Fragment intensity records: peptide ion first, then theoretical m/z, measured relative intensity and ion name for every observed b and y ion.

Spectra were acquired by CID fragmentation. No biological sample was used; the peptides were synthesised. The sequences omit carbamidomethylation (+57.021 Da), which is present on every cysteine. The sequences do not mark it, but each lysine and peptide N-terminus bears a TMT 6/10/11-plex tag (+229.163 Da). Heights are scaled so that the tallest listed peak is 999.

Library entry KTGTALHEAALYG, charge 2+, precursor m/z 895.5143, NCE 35
• 515.837 → 30 b6²⁺,
• 584.366 → 80 b7²⁺,
• 587.428 → 10 b1,
• 648.887 → 260 b8²⁺,
• 684.406 → 280 b9²⁺,
• 719.925 → 999 b10²⁺,
• 760.362 → 20 y7,
• 776.467 → 799 b11²⁺,
• 846.545 → 10 b4,
• 857.998 → 370 b12²⁺,
• 873.446 → 10 y8,
• 917.582 → 20 b5,
• 1030.666 → 80 b6,
• 1167.725 → 20 b7

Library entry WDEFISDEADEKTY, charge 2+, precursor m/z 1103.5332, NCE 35
• 416.250 → 110 b1,
• 531.276 → 739 b2,
• 640.387 → 300 y3,
• 660.319 → 490 b3,
• 769.429 → 999 y4,
• 773.877 → 20 y11²⁺,
• 807.387 → 629 b4,
• 884.456 → 160 y5,
• 920.472 → 549 b5,
• 955.493 → 310 y6,
• 962.472 → 659 b12²⁺,
• 1007.504 → 170 b6,
• 1012.996 → 360 b13²⁺,
• 1084.536 → 559 y7,
• 1122.531 → 879 b7,
• 1199.563 → 190 y8,
• 1251.573 → 270 b8,
• 1286.595 → 719 y9,
• 1322.610 → 110 b9,
• 1399.679 → 280 y10,
• 1437.637 → 879 b10,
• 1546.747 → 280 y11,
• 1566.680 → 180 b11,
• 1675.790 → 310 y12,
• 1790.817 → 160 y13

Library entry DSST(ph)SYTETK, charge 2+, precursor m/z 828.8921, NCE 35
• 345.197 → 170 b1,
• 376.276 → 130 y1,
• 432.229 → 80 b2,
• 477.323 → 250 y2,
• 519.261 → 60 b3,
• 569.765 → 20 y7²⁺,
• 606.366 → 100 y3,
• 656.797 → 20 y9²⁺,
• 700.275 → 60 b4,
• 707.414 → 200 y4,
• 787.307 → 40 b5,
• 870.477 → 160 y5,
• 950.371 → 30 b6,
• 957.509 → 999 y6,
• 1051.418 → 10 b7,
• 1138.523 → 20 y7,
• 1180.461 → 60 b8,
• 1225.555 → 10 y8,
• 1281.509 → 20 b9,
• 1312.587 → 100 y9

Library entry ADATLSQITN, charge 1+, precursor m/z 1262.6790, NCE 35
• 416.234 → 150 b2,
• 487.271 → 70 b3,
• 588.319 → 150 b4,
• 701.403 → 270 b5,
• 788.435 → 180 b6,
• 916.494 → 619 b7,
• 1029.578 → 999 b8,
• 1130.625 → 509 b9

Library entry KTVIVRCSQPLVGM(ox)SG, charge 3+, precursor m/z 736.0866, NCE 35
• 310.107 → 10 y3,
• 344.742 → 10 b2²⁺,
• 367.128 → 30 y4,
• 394.276 → 20 b3²⁺,
• 450.818 → 20 b4²⁺,
• 466.197 → 30 y5,
• 578.403 → 20 b6²⁺,
• 579.281 → 20 y6,
• 604.282 → 20 y11²⁺,
• 653.816 → 10 y12²⁺,
• 658.418 → 30 b7²⁺,
• 676.333 → 160 y7,
• 688.476 → 20 b2,
• 701.934 → 70 b8²⁺,
• 765.963 → 539 b9²⁺,
• 787.544 → 30 b3,
• 804.392 → 10 y8,
• 814.490 → 30 b10²⁺,
• 871.032 → 470 b11²⁺,
• 920.566 → 999 b12²⁺,
• 949.077 → 220 b13²⁺,
• 999.697 → 20 b5,
• 1022.594 → 80 b14²⁺,
• 1315.828 → 10 b7

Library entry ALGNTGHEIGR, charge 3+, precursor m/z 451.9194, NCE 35
• 175.119 → 60 y1,
• 232.140 → 120 y2,
• 301.207 → 50 b1,
• 306.167 → 619 y5²⁺,
• 334.677 → 509 y6²⁺,
• 345.224 → 549 y3,
• 385.201 → 190 y7²⁺,
• 414.291 → 140 b2,
• 440.746 → 569 b7²⁺,
• 442.223 → 30 y8²⁺,
• 470.733 → 40 y9²⁺,
• 471.313 → 230 b3,
• 474.267 → 999 y4,
• 505.267 → 609 b8²⁺,
• 527.275 → 60 y10²⁺,
• 561.809 → 110 b9²⁺,
• 585.356 → 380 b4,
• 590.320 → 130 b10²⁺,
• 611.326 → 490 y5,
• 668.347 → 270 y6,
• 686.403 → 130 b5,
• 743.425 → 539 b6,
• 769.395 → 40 y7

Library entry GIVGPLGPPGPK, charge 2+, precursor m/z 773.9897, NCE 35
• 287.192 → 230 b1,
• 376.276 → 80 y1,
• 400.276 → 599 b2,
• 473.328 → 290 y2,
• 496.311 → 20 y8²⁺,
• 499.344 → 539 b3,
• 524.821 → 30 y9²⁺,
• 530.350 → 310 y3,
• 556.366 → 519 b4,
• 574.355 → 30 y10²⁺,
• 627.403 → 480 y4,
• 630.898 → 20 y11²⁺,
• 653.418 → 60 b5,
• 724.456 → 999 y5,
• 766.502 → 320 b6,
• 781.477 → 370 y6,
• 823.524 → 949 b7,
• 894.561 → 80 y7,
• 920.577 → 70 b8,
• 991.614 → 400 y8,
• 1017.629 → 250 b9,
• 1048.635 → 639 y9,
• 1074.651 → 130 b10,
• 1147.704 → 300 y10,
• 1260.788 → 20 y11